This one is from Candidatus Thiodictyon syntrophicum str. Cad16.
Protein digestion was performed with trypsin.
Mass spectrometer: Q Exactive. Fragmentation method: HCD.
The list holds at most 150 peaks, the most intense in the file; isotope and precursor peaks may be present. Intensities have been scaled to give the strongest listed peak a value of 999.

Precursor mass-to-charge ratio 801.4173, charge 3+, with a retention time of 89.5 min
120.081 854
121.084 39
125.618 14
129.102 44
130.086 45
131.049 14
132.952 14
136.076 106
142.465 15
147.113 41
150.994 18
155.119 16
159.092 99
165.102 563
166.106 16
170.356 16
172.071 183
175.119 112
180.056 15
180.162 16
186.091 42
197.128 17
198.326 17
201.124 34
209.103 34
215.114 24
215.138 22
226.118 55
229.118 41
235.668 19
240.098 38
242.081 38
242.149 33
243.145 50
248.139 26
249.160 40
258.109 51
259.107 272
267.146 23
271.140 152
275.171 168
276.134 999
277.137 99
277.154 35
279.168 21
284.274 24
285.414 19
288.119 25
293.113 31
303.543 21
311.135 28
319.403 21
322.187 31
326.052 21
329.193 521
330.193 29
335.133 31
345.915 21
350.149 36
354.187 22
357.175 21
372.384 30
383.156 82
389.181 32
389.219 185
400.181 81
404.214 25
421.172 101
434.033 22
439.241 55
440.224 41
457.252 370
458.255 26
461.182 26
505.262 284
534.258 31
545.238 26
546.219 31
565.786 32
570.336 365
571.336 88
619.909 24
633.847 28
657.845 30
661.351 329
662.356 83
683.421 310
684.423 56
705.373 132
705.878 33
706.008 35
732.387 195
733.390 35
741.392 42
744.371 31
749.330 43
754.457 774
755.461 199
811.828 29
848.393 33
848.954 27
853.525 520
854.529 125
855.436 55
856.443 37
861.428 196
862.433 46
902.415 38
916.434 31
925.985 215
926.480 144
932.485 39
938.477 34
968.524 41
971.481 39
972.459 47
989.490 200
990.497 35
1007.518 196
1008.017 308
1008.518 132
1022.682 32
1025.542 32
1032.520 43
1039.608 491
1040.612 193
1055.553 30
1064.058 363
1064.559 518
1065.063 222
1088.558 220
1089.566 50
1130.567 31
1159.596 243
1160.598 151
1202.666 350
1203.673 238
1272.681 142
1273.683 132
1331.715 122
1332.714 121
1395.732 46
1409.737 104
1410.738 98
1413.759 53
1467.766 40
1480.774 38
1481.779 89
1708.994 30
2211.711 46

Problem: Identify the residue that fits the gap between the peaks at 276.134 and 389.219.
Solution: The residue mass of leucine or isoleucine (L/I) is 113.084, which matches the gap of 113.085.

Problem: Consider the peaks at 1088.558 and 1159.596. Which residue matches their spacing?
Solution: The spacing of 71.038 matches alanine (A), whose residue mass is 71.037.

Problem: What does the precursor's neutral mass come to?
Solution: That works out to 2401.230 Da: (m/z − 1.00728) × 3.

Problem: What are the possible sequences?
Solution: FQLYEQLAHLAVQEAGVTEGAK (firm)

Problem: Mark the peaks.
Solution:
147.113 y1
275.171 y3
404.214 y4
505.262 y5
661.351 y7
732.387 y8
861.428 y9
989.490 y10
1088.558 y11
1159.596 y12
1272.681 y13
1409.737 y14
705.373 y14++
1480.774 y15
925.985 y18++
1007.518 y19++
1064.058 y20++
276.134 b2
389.219 b3
1130.567 b9
565.786 b9++
657.845 b11++
1413.759 b12
129.102 y1-H2O
130.086 y1-NH3
201.124 y2-NH3
971.481 y10-H2O
972.459 y10-NH3
259.107 b2-NH3
1395.732 b12-H2O
248.139 a2
209.103 AH internal
240.098 EQ-H2O internal
242.149 QL internal
249.160 LY-CO internal
258.109 EQ internal
277.154 LY internal
288.119 TEG internal
293.113 YE internal
322.187 LAH internal
357.175 VQE internal
421.172 YEQ internal
534.258 QLYE internal
120.081 immonium F
136.076 immonium Y
121.084 immonium F isotope
277.137 b2 isotope
662.356 y7 isotope
705.878 y14++ isotope
733.390 y8 isotope
862.433 y9 isotope
926.480 y18++ isotope
990.497 y10 isotope
1008.017 y19++ isotope
1008.518 y19++ 2nd isotope
1064.559 y20++ isotope
1065.063 y20++ 2nd isotope
1089.566 y11 isotope
1160.598 y12 isotope
1273.683 y13 isotope
1410.738 y14 isotope

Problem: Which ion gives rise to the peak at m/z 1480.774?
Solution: That's y15 at m/z 1480.774, in other words the last 15 residues (AHLAVQEAGVTEGAK), charge 1+.

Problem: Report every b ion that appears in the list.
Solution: b2, b3, b9, b11 and b12.

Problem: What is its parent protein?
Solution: Pyruvate-flavodoxin oxidoreductase (THSYN_04340, A0A2K8U3Z8), residues 1175 to 1196.

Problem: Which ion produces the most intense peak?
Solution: m/z 276.134 is assigned as b2, that is, the first 2 residues (FQ), charge 1+.